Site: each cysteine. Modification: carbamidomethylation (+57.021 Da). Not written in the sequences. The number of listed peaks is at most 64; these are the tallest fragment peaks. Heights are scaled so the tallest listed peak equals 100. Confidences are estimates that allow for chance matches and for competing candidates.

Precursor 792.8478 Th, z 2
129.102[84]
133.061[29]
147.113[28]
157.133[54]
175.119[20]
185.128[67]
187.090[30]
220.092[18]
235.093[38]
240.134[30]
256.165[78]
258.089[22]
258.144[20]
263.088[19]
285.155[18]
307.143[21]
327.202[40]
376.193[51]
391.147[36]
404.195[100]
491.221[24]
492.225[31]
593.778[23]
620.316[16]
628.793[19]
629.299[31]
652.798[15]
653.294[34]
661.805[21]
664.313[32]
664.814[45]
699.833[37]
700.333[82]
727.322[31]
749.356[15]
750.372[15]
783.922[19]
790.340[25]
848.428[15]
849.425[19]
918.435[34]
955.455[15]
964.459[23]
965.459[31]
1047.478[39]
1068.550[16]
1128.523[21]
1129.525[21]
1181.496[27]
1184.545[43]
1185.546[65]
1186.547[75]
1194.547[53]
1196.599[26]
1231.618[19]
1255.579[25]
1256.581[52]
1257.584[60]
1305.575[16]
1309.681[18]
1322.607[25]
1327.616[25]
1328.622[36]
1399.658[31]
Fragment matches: 147.11 y1 +K, 307.14 y2 +C, 404.20 y3 +P, 790.34 y6 +EQE, 918.44 y7 +K, 1047.48 y8 +E, 1194.55 y9 +F, 1322.61 y10 +Q, 661.81 y10 2+, 727.32 y11 2+ +M, 263.09 b2 +MM, 391.15 b3 +Q, 1181.50 b9, 129.10 y1-H2O, 1305.58 y10-NH3, 652.80 y10-H2O 2+, 653.29 y10-NH3 2+, 235.09 a2
Peptide: MMQFEKEQEPCK (confidence 99%)
Modified residues: only the fixed ones; Monoisotopic mass: 1583.6782 Da; Precursor mass error: +1.8 ppm; Intensity explained: 30%; Backbone bonds with an ion: 9 of 11; From protein: U3 small nucleolar RNA-associated protein 6 homolog (Utp6, Q8VCY6); Species: Mus musculus; Stretches of unproven order: E7-E9

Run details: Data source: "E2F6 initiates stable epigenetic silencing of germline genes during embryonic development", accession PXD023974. Sample organism: Mus musculus. The mass spectrometer was Q Exactive Plus.